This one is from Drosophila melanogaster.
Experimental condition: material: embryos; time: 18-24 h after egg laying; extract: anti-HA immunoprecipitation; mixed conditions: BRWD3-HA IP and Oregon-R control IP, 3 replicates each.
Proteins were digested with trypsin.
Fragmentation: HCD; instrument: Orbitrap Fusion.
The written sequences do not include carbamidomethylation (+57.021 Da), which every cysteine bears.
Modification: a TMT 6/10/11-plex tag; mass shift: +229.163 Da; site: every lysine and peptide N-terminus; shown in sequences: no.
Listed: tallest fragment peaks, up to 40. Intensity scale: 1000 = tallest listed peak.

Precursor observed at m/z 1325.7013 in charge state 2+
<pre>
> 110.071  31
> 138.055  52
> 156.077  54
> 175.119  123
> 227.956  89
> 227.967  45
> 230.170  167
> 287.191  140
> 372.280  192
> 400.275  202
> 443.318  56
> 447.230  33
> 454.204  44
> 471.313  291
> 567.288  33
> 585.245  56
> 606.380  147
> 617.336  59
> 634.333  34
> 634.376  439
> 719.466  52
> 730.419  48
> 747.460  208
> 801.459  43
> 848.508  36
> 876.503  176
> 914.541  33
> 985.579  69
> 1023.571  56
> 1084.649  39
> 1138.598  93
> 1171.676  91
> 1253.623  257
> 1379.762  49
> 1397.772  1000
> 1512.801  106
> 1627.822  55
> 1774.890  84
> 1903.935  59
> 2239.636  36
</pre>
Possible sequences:
- GIAYIEFDDPESVALALGLSGQR - 0.99
Modified residues: only the fixed ones
Monoisotopic mass: 2649.3853 Da
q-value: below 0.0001
Protein match: Caper, isoform A (Caper, Q9VM49)
Position in protein: 279-301
Taxon: Drosophila melanogaster
Observed mass: 2649.388 Da
Order not fixed by the main ion series: P10-E11, G18-L19, S20-Q22
Interpreted peaks:
ion	m/z
y(1)	175.119
cleaved tag	230.170
b(1)	287.191
a(2)	372.280
b(2)	400.275
a(3)	443.318
y(4)	447.230
b(3)	471.313
a(4)	606.380
y(6)	617.336
b(4)	634.376
a(5)	719.466
y(7)	730.419
b(5)	747.460
y(8)	801.459
a(6)	848.508
b(6)	876.503
y(9)	914.541
y(10)	985.579
b(7)	1023.571
y(11)	1084.649
b(8)	1138.598
y(12)	1171.676
b(9)	1253.623
y(14)-18	1379.762
y(14)	1397.772
y(15)	1512.801
y(16)	1627.822
y(17)	1774.890
y(18)	1903.935